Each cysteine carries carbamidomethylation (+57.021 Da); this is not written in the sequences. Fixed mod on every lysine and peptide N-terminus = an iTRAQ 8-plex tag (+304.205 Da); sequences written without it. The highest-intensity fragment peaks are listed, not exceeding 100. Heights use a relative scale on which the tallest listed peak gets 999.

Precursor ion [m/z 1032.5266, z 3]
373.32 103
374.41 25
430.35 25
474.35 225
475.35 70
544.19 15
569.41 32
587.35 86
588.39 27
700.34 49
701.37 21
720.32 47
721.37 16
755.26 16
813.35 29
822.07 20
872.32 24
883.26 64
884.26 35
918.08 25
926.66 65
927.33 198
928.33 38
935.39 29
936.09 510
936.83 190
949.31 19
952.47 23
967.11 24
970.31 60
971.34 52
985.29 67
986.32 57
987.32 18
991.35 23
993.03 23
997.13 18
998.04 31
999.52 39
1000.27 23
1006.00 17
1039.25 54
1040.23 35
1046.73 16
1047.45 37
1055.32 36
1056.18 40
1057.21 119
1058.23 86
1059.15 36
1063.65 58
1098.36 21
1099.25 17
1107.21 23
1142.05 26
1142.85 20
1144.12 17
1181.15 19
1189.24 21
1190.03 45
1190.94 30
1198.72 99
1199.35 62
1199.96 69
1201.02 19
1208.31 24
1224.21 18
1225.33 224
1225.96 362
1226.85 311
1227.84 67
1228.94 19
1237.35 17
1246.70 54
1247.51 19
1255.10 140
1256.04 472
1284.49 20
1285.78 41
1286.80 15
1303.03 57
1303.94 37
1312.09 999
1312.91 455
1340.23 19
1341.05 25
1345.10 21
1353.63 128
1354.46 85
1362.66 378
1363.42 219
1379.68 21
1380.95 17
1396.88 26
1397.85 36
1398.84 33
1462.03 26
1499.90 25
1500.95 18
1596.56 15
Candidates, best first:
1) SSLQYSSPAPGGCGDQTLGDLLLTPTR (confidence 0.99)
Modifications: only the fixed ones; Formula: C125[13C]7H215N36[15N]O46S; Precursor error: +1.0 ppm; Bonds covered: 13 of 26; From protein: Trifunctional purine biosynthetic protein adenosine-3 (Gart, A6JLG8); Residues: 634-660
Peak annotations:
- 373.32: y3
- 374.41: y3 M+1
- 474.35: y4
- 475.35: y4 M+1
- 569.41: y5-18
- 587.35: y5
- 588.39: y5 M+1
- 700.34: y6
- 701.37: y6 M+1
- 720.32: b4
- 721.37: b4 M+1
- 927.33: y18-18^2 or y18-17^2
- 936.09: y18^2
- 952.47: b6-18
- 999.52: b17^2
- 1056.18: b18^2
- 1063.65: y21^2
- 1107.21: y22^2
- 1142.05: b20^2
- 1198.72: b21^2
- 1225.96: b9
- 1226.85: b9 M+1
- 1255.10: b22^2
- 1312.09: b23^2
- 1353.63: b24-18^2 or b24-17^2
- 1362.66: b24^2 or b11-17
- 1379.68: b11
- 1499.90: y14
- 1500.95: y14 M+1

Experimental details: The sample was prepared from Rattus rattus. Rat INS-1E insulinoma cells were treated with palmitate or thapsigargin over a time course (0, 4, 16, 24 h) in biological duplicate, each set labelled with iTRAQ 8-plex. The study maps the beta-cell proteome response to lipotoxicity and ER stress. Experimental condition: material: INS-1E insulinoma cells; strain: INS-1E. Proteolysis: trypsin. Tandem mass spectra were obtained on LTQ Orbitrap Velos by means of CID fragmentation. The fragment scans are low resolution (about ±0.5 m/z).